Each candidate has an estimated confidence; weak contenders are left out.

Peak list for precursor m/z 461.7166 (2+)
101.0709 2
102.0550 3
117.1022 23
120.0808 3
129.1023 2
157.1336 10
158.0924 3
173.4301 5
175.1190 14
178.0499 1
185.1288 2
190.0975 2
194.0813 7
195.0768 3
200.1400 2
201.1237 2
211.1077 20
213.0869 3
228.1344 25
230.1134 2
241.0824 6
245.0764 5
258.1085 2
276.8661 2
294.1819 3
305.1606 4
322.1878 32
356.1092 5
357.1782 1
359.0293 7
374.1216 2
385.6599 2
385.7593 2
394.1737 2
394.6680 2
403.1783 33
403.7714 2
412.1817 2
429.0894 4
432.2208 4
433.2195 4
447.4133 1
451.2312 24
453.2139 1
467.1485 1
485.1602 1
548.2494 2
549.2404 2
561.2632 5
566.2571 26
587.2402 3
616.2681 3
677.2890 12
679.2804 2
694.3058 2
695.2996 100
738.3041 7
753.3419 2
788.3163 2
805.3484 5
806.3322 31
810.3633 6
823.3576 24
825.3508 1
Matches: {"VQEDEFR": "99%"}
Molecular formula: C39H59N11O15
Calculated mass: 921.4192 Da
Mass error: -0.6 ppm
Intensity explained: 74%
Backbone bonds with an ion: 6 of 6
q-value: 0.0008
Species: Mus musculus
Fragment assignments: 101.07 Q immonium, 102.06 E immonium, 120.08 F immonium, 158.09 y1-17, 175.12 y1, 200.14 a2, 211.11 b2-17, 228.13 b2, 230.11 internal-QE-28, 245.08 internal-ED, 258.11 internal-QE, 305.16 y2-17, 322.19 y2, 356.11 internal-EDE-18, 357.18 b3, 374.12 internal-EDE, 403.18 y6-18^2, 412.18 y6^2, 433.22 y3-18, 451.23 y3, 548.25 y4-18, 566.26 y4, 677.29 y5-18, 695.30 y5, 805.35 y6-18, 806.33 y6-17, 823.36 y6

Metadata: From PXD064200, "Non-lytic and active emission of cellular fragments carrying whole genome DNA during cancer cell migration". organism=Mus musculus. Digested with trypsin. The instrument was Orbitrap Fusion.